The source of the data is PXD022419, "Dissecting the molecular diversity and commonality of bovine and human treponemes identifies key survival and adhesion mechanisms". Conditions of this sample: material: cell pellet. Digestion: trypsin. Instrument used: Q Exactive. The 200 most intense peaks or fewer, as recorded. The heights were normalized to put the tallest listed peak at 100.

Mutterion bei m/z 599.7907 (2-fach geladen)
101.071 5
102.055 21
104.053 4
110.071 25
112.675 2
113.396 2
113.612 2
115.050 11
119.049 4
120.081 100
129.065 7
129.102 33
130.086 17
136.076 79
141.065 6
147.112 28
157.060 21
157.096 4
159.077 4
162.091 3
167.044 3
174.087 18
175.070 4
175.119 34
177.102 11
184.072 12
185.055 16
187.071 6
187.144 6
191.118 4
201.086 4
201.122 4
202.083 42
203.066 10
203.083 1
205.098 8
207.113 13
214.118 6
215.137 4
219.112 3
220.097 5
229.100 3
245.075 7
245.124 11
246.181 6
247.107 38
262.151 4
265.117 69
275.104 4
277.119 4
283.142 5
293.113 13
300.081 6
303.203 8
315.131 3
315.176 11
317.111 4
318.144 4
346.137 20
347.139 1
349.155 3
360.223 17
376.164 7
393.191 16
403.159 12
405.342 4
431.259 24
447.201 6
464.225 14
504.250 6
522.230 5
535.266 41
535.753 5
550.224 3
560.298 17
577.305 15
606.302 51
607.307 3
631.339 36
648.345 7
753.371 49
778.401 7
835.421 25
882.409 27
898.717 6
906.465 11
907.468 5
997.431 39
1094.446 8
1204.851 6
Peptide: EYAGFAEAGGVK, probability 0.99
Calculated mass: 1197.5666 Da
Matched intensity: 51%
From protein: starch synthase (HMPREF9195_00162, A0AA87TG15)
Position in protein: 16-27
Neutral mass: 1197.567 Da
Residues the ladder does not order: none
Assigned peaks:
internal AG-CO 101.071
a_1 102.055
internal GG 115.050
imm F 120.081
internal AG 129.065
y_1-H2O 129.102
y_1-NH3 130.086
imm Y 136.076
y_1 147.112
internal GV 157.096
internal GF-CO 177.102
internal FA-CO 191.118
internal AE 201.086
internal GF 205.098
internal GGV 214.118
internal FA 219.112
y_2 246.181
a_2 265.117
b_2-H2O 275.104
b_2 293.113
y_3 303.203
internal EAGG 315.131
b_3-H2O 346.137
b_3-H2O M+1 347.139
y_4 360.223
b_4-H2O 403.159
y_5 431.259
y_11(2+) 535.266
b_5-H2O 550.224
y_6 560.298
y_7 631.339
y_8 778.401
y_9 835.421
y_10 906.465
y_10 M+1 907.468